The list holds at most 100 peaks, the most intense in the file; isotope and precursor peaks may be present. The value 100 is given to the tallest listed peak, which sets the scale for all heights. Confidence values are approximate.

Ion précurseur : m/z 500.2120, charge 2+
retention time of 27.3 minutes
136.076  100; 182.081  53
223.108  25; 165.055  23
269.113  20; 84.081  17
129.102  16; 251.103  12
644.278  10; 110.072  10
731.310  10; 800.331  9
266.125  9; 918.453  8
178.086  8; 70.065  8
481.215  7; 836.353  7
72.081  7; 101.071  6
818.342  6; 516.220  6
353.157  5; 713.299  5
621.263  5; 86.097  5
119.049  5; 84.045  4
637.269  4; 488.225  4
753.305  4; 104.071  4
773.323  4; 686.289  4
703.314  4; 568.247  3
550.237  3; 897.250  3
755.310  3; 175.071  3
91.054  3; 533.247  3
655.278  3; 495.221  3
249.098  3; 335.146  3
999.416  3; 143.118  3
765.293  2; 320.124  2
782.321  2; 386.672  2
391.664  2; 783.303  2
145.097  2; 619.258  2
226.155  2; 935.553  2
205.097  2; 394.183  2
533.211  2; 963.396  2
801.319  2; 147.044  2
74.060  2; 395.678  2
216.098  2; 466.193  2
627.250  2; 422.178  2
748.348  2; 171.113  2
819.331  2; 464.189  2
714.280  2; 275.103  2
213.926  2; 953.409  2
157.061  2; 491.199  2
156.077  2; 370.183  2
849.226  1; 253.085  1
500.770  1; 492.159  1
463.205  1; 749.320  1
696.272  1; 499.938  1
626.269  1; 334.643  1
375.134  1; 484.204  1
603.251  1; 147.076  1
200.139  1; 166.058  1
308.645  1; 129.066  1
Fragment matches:
  182.081 y1+
  269.113 y2+
  484.204 y4+
  621.263 y5+
  749.320 y6+
  836.353 y7+
  251.103 b2+
  516.220 b4+
  644.278 b5+
  731.310 b6+
  818.342 b7+
  466.193 y4-H2O+
  603.251 y5-H2O+
  819.331 y7-NH3+
  626.269 b5-H2O+
  627.250 b5-NH3+
  713.299 b6-H2O+
  714.280 b6-NH3+
  800.331 b7-H2O+
  801.319 b7-NH3+
  223.108 a2+
  488.225 a4+
  703.314 a6+
  999.416 prec+
  147.076 int(SS-CO)
  157.061 int(SS-H2O)
  175.071 int(SS)
  216.098 int(SQ)
  266.125 int(QH)
  335.146 int(SQH-H2O)
  353.157 int(SQH)
  394.183 int(QHQ)
  481.215 int(SQHQ)
  84.045 imm(Q-NH3)
  101.071 imm(Q)
  110.072 imm(H)
  136.076 imm(Y)
Interpretation: YSQHQSSY
Probability correct: 0.99
Modifications: none; Molecular formula: C43H58N12O16; Calculated mass: 998.4094 Da; Intensity explained: 62%; Source protein: Heterogeneous nuclear ribonucleoprotein A0 (HNRNPA0, Q13151); Position in protein: 258-265; Taxon: Homo sapiens; Observed mass: 998.409 Da; Residues the ladder does not order: none

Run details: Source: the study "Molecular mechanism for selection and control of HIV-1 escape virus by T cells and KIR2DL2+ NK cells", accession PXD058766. The study covers Homo sapiens and Human immunodeficiency virus 1. Recorded for this sample: strain: CD4.221-C*12:02; material: B lymphoblastoid cells; treatment: HIV-1 NL4-3 PolV472A infection; genotype: virus Pol V472A mutant; time: 3 days post infection; extract: HLA class I peptides (W6/32 immunoprecipitation); fraction: even fraction pool. The workflow contained no protease digestion step. What were the spectra measured on? Q Exactive HF.